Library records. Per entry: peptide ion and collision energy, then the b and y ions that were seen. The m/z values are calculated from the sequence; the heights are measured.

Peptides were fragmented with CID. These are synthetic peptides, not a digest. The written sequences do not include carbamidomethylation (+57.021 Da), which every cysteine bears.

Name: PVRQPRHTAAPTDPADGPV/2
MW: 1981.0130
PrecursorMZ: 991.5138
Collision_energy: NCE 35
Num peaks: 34
353.230 1 b(3)
387.187 1 y(4)
458.225 1 y(5)
481.288 1 b(4)
522.297 1 b(9)(2+)
555.277 10 y(6)
557.815 1 b(10)(2+)
578.341 1 b(5)
606.341 1 b(11)(2+)
656.865 1 b(12)(2+)
714.379 100 b(13)(2+)
734.442 1 b(6)
751.373 1 y(15)(2+)
762.905 1 b(14)(2+)
798.424 1 b(15)(2+)
815.403 1 y(16)(2+)
855.937 80 b(16)(2+)
868.405 1 y(9)
871.501 1 b(7)
884.448 1 b(17)(2+)
939.442 1 y(10)
942.987 1 y(18)(2+)
972.549 1 b(8)
1010.479 1 y(11)
1043.586 1 b(9)
1111.527 1 y(12)
1114.623 1 b(10)
1248.585 1 y(13)
1312.723 1 b(12)
1427.750 10 b(13)
1501.739 1 y(15)
1595.840 1 b(15)
1629.798 1 y(16)
1785.899 1 y(17)

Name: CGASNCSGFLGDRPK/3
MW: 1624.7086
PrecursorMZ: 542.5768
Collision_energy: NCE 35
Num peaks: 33
200.637 7 y(3)(2+)
218.059 6 b(2)
244.166 4 y(2)
258.150 1 y(4)(2+)
286.661 2 y(5)(2+)
289.096 14 b(3)
343.203 11 y(6)(2+)
376.129 3 b(4)
400.267 5 y(3)
416.737 6 y(7)(2+)
445.248 6 y(8)(2+)
488.764 11 y(9)(2+)
490.171 4 b(5)
515.294 6 y(4)
568.779 19 y(10)(2+)
572.315 41 y(5)
625.801 30 y(11)(2+)
650.202 1 b(6)
669.317 100 y(12)(2+)
685.399 18 y(6)
691.782 5 b(13)(2+)
704.836 75 y(13)(2+)
733.346 44 y(14)(2+)
737.234 2 b(7)
740.309 3 b(14)(2+)
794.256 8 b(8)
832.468 3 y(7)
889.489 4 y(8)
941.324 8 b(9)
976.521 1 y(9)
1054.408 1 b(10)
1136.552 1 y(10)
1226.457 3 b(12)

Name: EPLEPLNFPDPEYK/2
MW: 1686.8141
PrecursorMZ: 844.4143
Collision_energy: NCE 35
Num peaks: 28
310.176 8 y(2)
340.187 4 b(3)
439.219 1 y(3)
448.213 1 y(7)(2+)
469.229 5 b(4)
505.235 1 y(8)(2+)
536.271 38 y(4)
610.303 40 y(10)(2+)
651.298 3 y(5)
674.825 8 y(11)(2+)
679.366 2 b(6)
731.367 5 y(12)(2+)
748.351 59 y(6)
779.893 12 y(13)(2+)
793.409 3 b(7)
895.420 51 y(7)
940.477 2 b(8)
1009.463 35 y(8)
1037.530 1 b(9)
1122.547 1 y(9)
1152.557 20 b(10)
1219.599 100 y(10)
1249.610 1 b(11)
1348.642 3 y(11)
1378.652 4 b(12)
1461.726 2 y(12)
1541.716 2 b(13)
1558.779 1 y(13)

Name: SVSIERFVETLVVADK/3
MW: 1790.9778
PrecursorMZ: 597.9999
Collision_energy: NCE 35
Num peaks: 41
187.108 3 b(2)
262.140 1 y(2)
266.160 1 y(5)(2+)
274.140 1 b(3)
322.703 1 y(6)(2+)
333.177 3 y(3)
336.687 1 b(6)(2+)
373.226 1 y(7)(2+)
387.224 1 b(4)
410.222 1 b(7)(2+)
432.245 7 y(4)
437.748 2 y(8)(2+)
459.756 6 b(8)(2+)
487.282 1 y(9)(2+)
516.266 1 b(5)
524.277 5 b(9)(2+)
531.314 21 y(5)
560.816 2 y(10)(2+)
574.801 6 b(10)(2+)
631.343 9 b(11)(2+)
638.867 1 y(11)(2+)
644.398 3 y(6)
672.367 3 b(6)
680.877 7 b(12)(2+)
703.388 8 y(12)(2+)
730.411 4 b(13)(2+)
745.445 5 y(7)
759.930 6 y(13)(2+)
803.446 100 y(14)(2+)
819.436 2 b(7)
823.443 1 b(15)(2+)
852.980 1 y(15)(2+)
874.488 8 y(8)
918.504 2 b(8)
973.556 1 y(9)
1047.547 1 b(9)
1120.625 1 y(10)
1148.595 1 b(10)
1261.679 1 b(11)
1459.816 1 b(13)
1518.853 1 y(13)

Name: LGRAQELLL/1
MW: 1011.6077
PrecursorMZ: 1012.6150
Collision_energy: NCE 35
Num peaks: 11
327.214 5 b(3)
398.251 4 b(4)
487.313 1 y(4)
526.310 8 b(5)
615.371 1 y(5)
655.352 44 b(6)
686.408 1 y(6)
768.436 37 b(7)
842.509 8 y(7)
881.520 47 b(8)
899.531 100 y(8)

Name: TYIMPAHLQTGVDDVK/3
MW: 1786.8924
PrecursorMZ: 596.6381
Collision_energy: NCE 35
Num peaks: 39
181.108 1 y(3)(2+)
246.181 1 y(2)
265.118 12 b(2)
361.208 1 y(3)
367.190 1 y(7)(2+)
378.202 4 b(3)
407.699 1 b(7)(2+)
431.219 1 y(8)(2+)
464.241 1 b(8)(2+)
476.235 1 y(4)
487.761 1 y(9)(2+)
509.243 3 b(4)
528.271 1 b(9)(2+)
556.291 1 y(10)(2+)
575.304 1 y(5)
578.795 4 b(10)(2+)
591.809 1 y(11)(2+)
606.296 1 b(5)
607.305 1 b(11)(2+)
632.325 1 y(6)
640.336 17 y(12)(2+)
677.333 1 b(6)
705.856 30 y(13)(2+)
714.353 1 b(13)(2+)
733.373 1 y(7)
762.398 100 y(14)(2+)
771.867 2 b(14)(2+)
814.392 1 b(7)
843.930 1 y(15)(2+)
861.431 1 y(8)
927.476 1 b(8)
974.515 1 y(9)
1055.534 1 b(9)
1111.574 1 y(10)
1156.582 1 b(10)
1182.611 1 y(11)
1213.603 1 b(11)
1279.664 1 y(12)
1410.705 1 y(13)

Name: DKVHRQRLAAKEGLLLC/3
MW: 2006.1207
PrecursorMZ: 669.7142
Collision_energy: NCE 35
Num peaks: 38
240.632 1 b(4)(2+)
244.129 1 b(2)
292.133 11 y(2)
343.198 1 b(3)
405.217 2 y(3)
452.252 1 y(8)(2+)
460.762 3 b(7)(2+)
480.257 1 b(4)
487.771 1 y(9)(2+)
517.304 1 b(8)(2+)
518.301 1 y(4)
544.313 1 y(10)(2+)
552.823 3 b(9)(2+)
575.322 1 y(5)
588.341 5 b(10)(2+)
622.363 2 y(11)(2+)
636.358 3 b(5)
652.389 17 b(11)(2+)
686.392 1 y(12)(2+)
704.365 1 y(6)
716.910 18 b(12)(2+)
745.421 6 b(13)(2+)
764.416 2 b(6)
764.443 2 y(13)(2+)
801.963 36 b(14)(2+)
832.972 3 y(14)(2+)
858.505 98 b(15)(2+)
882.507 2 y(15)(2+)
903.497 1 y(8)
915.047 100 b(16)(2+)
920.517 1 b(7)
946.554 1 y(16)(2+)
974.534 1 y(9)
1033.601 1 b(8)
1087.618 1 y(10)
1104.638 1 b(9)
1175.676 1 b(10)
1243.719 1 y(11)

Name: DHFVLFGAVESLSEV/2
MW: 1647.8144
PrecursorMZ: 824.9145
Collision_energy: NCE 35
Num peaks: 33
247.129 1 y(2)
253.093 1 b(2)
334.161 7 y(3)
400.162 7 b(3)
444.224 1 b(8)(2+)
447.245 3 y(4)
493.758 2 b(9)(2+)
499.230 11 b(4)
534.277 8 y(5)
558.280 2 b(10)(2+)
601.796 6 b(11)(2+)
612.314 17 b(5)
658.338 5 b(12)(2+)
663.320 19 y(6)
701.854 20 b(13)(2+)
759.382 28 b(6)
762.388 18 y(7)
766.375 100 b(14)(2+)
816.404 2 b(7)
833.425 2 y(8)
887.441 26 b(8)
890.447 14 y(9)
986.509 38 b(9)
1037.515 19 y(10)
1115.552 29 b(10)
1150.599 12 y(11)
1202.584 8 b(11)
1249.667 1 y(12)
1315.668 12 b(12)
1396.736 1 y(13)
1402.700 34 b(13)
1531.743 1 b(14)
1533.795 1 y(14)

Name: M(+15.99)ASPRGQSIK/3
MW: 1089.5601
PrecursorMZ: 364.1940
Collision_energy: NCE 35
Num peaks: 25
147.113 6 y(1)
174.118 3 y(3)(2+)
219.080 13 b(2)
238.147 2 y(4)(2+)
260.197 3 y(2)
266.658 1 y(5)(2+)
280.136 1 b(5)(2+)
306.112 4 b(3)
308.647 3 b(6)(2+)
344.709 41 y(6)(2+)
347.229 23 y(3)
372.677 1 b(7)(2+)
393.235 31 y(7)(2+)
403.165 3 b(4)
416.193 3 b(8)(2+)
436.751 100 y(8)(2+)
472.270 58 y(9)(2+)
472.735 58 b(9)(2+)
475.287 2 y(4)
532.309 1 y(5)
559.266 1 b(5)
616.287 1 b(6)
688.410 1 y(6)
744.346 1 b(7)
831.378 1 b(8)

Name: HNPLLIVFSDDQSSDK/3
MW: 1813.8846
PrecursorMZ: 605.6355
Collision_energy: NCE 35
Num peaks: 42
175.085 1 b(3)(2+)
175.090 1 y(3)(2+)
218.606 1 y(4)(2+)
252.109 1 b(2)
262.140 6 y(2)
288.169 2 b(5)(2+)
340.148 1 y(6)(2+)
344.711 25 b(6)(2+)
349.162 13 b(3)
349.172 13 y(3)
394.245 100 b(7)(2+)
397.662 1 y(7)(2+)
436.204 19 y(4)
441.178 23 y(8)(2+)
462.246 5 b(4)
467.779 72 b(8)(2+)
511.295 41 b(9)(2+)
514.712 50 y(9)(2+)
564.246 34 y(10)(2+)
564.262 34 y(5)
568.809 5 b(10)(2+)
575.330 29 b(5)
620.788 5 y(11)(2+)
626.322 4 b(11)(2+)
677.330 5 y(12)(2+)
679.289 19 y(6)
688.414 95 b(6)
690.351 26 b(12)(2+)
777.383 22 b(14)(2+)
782.399 3 y(14)(2+)
787.482 78 b(7)
794.316 50 y(7)
834.897 25 b(15)(2+)
839.420 1 y(15)(2+)
881.348 65 y(8)
934.551 9 b(8)
1021.583 1 b(9)
1028.417 48 y(9)
1127.485 5 y(10)
1136.610 1 b(10)
1240.569 1 y(11)
1379.695 1 b(12)

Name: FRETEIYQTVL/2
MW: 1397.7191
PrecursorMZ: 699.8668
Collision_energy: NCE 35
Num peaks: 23
231.170 3 y(2)
304.177 3 b(2)
332.158 3 b(5)(2+)
332.218 3 y(3)
433.219 1 b(3)
460.277 5 y(4)
470.232 1 b(7)(2+)
534.261 9 b(8)(2+)
534.267 9 b(4)
584.785 37 b(9)(2+)
623.340 9 y(5)
634.320 100 b(10)(2+)
663.310 8 b(5)
736.424 1 y(6)
776.394 23 b(6)
865.467 1 y(7)
939.457 14 b(7)
966.514 1 y(8)
1067.516 15 b(8)
1095.557 1 y(9)
1168.563 12 b(9)
1251.658 1 y(10)
1267.632 2 b(10)

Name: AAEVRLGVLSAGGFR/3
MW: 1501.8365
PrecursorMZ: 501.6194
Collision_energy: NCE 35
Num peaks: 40
143.081 1 b(2)
175.119 2 y(1)
190.108 1 y(3)(2+)
218.619 1 y(4)(2+)
254.137 1 y(5)(2+)
264.150 1 b(5)(2+)
272.124 2 b(3)
297.653 11 y(6)(2+)
322.187 2 y(2)
349.203 4 b(7)(2+)
354.195 21 y(7)(2+)
371.193 2 b(4)
379.209 17 y(3)
398.737 21 b(8)(2+)
403.730 3 y(8)(2+)
432.240 1 y(9)(2+)
436.230 100 y(4)
455.279 37 b(9)(2+)
488.782 4 y(10)(2+)
507.267 20 y(5)
527.294 4 b(5)
534.314 52 b(11)(2+)
562.825 13 b(12)(2+)
566.833 4 y(11)(2+)
591.336 3 b(13)(2+)
594.299 44 y(6)
616.367 13 y(12)(2+)
640.378 2 b(6)
664.870 1 b(14)(2+)
680.888 35 y(13)(2+)
697.399 5 b(7)
707.383 13 y(7)
716.407 2 y(14)(2+)
796.468 22 b(8)
806.452 2 y(8)
863.473 1 y(9)
909.552 7 b(9)
976.557 1 y(10)
996.584 1 b(10)
1181.664 1 b(13)

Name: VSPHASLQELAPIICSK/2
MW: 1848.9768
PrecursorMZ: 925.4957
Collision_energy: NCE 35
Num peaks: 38
284.160 1 b(3)
394.175 7 y(3)
421.219 2 b(4)
451.262 1 y(8)(2+)
475.241 1 b(9)(2+)
492.257 5 b(5)
507.260 9 y(4)
515.784 1 y(9)(2+)
567.301 1 b(11)(2+)
579.289 2 b(6)
620.344 1 y(5)
636.355 1 y(11)(2+)
692.373 6 b(7)
715.390 1 y(13)(2+)
717.396 49 y(6)
728.912 1 b(14)(2+)
783.919 11 y(14)(2+)
788.433 28 y(7)
808.927 4 b(15)(2+)
820.431 8 b(8)
832.445 100 y(15)(2+)
875.961 9 y(16)(2+)
901.518 14 y(8)
949.474 11 b(9)
1030.560 12 y(9)
1062.558 22 b(10)
1133.595 44 b(11)
1158.619 14 y(10)
1230.648 1 b(12)
1271.703 10 y(11)
1343.732 7 b(13)
1358.735 23 y(12)
1429.772 12 y(13)
1456.816 10 b(14)
1566.831 2 y(14)
1616.846 2 b(15)
1663.884 1 y(15)
1703.879 1 b(16)

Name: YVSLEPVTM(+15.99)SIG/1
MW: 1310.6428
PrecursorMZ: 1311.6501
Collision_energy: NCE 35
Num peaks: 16
423.191 1 y(4)
463.255 1 b(4)
524.238 4 y(5)
592.298 4 b(5)
623.307 1 y(6)
689.350 2 b(6)
720.360 100 y(7)
788.419 22 b(7)
849.402 10 y(8)
889.467 14 b(8)
962.486 5 y(9)
1036.502 38 b(9)
1049.518 16 y(10)
1123.534 25 b(10)
1148.587 1 y(11)
1236.618 95 b(11)